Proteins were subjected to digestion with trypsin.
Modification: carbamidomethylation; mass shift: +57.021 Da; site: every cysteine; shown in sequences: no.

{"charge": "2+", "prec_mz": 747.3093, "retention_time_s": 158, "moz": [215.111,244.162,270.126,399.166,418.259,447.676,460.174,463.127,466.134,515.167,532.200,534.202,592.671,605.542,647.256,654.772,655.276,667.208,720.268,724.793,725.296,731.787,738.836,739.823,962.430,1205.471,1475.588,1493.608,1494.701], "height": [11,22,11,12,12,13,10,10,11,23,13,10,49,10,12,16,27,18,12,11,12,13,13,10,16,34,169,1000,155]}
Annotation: y2 = 244.162, y8 = 962.430, b4 = 532.200, b2-18 = 270.126, b3-18 = 399.166
Peptide: WTEDGECDKEPK (0.60); anything else (0.40)